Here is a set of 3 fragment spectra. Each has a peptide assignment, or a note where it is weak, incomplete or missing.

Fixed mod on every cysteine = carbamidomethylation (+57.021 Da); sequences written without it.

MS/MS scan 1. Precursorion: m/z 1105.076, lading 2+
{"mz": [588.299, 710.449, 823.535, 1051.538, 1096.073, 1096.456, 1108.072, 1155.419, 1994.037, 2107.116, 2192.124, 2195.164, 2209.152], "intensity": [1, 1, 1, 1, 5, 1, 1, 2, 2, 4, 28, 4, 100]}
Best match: QLNLKLLDNWDSVTSTFSK, probability 60%; or other, probability 40%
Identified fragments: 2209.15 is precursor+, 1096.07 is precursor-H2O++, 710.45 is b6+, 823.54 is b7+

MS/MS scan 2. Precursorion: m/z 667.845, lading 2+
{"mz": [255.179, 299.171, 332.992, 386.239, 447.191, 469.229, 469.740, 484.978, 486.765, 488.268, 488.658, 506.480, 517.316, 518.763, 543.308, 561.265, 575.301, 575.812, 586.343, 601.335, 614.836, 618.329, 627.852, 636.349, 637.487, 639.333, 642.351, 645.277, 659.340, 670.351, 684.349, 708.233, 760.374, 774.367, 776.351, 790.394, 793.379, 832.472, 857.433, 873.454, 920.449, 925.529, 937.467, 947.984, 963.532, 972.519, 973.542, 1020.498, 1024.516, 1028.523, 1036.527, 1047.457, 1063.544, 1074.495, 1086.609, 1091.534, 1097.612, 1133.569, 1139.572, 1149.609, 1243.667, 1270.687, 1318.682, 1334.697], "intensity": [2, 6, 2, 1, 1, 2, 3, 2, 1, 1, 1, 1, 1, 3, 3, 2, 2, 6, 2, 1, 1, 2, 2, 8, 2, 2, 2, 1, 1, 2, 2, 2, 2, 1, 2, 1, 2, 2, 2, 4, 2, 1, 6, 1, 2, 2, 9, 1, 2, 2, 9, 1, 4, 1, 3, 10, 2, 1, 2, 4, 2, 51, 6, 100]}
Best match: GQIVFM(+15.99)NREPK, probability 90%
Identified fragments: 1091.53 is b9+, 1036.53 is y8+, 937.47 is y7+, 299.17 is b3+, 873.45 is y7-CH4SO+, 1149.61 is y9+, 518.76 is y8++, 543.31 is y9-CH4SO++, 469.23 is y7++, 639.33 is y10++, 575.30 is y9++, 972.52 is y8-CH4SO+, 1074.50 is b9-NH3+, 486.77 is y8-CH4SO++, 790.39 is y6+, 659.34 is precursor-NH3++

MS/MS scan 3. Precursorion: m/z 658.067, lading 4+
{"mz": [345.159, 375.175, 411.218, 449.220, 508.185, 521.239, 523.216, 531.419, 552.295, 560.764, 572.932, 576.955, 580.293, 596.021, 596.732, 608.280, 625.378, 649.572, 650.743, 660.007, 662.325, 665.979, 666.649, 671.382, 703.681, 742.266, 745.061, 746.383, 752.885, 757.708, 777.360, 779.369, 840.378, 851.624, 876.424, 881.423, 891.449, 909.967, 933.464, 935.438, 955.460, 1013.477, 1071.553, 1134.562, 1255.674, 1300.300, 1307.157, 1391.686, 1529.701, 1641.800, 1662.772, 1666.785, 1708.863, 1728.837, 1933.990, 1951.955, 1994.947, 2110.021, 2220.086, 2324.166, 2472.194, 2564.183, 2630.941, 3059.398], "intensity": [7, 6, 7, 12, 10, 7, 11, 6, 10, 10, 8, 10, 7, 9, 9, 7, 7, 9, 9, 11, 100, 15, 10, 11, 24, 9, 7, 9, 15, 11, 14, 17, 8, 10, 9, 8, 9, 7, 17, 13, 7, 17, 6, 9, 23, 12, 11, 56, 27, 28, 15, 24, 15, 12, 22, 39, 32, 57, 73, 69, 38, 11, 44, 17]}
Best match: GTFSQLSELHCDKLHVDPENFR, probability 90%
Protein match: Hemoglobin subunit delta (HBD, P02042)
Identified fragments: 662.33 is y5+, 2220.09 is y18-NH3+, 1529.70 is y12+, 1666.79 is y13+, 703.68 is y17+++, 1013.48 is y8+, 665.98 is y16+++, 777.36 is y6+, 876.42 is y7+, 881.42 is y14-H2O++, 521.24 is b5+

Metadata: Organism: Homo sapiens. Proteins were proteolysed with trypsin. Data acquired on maXis.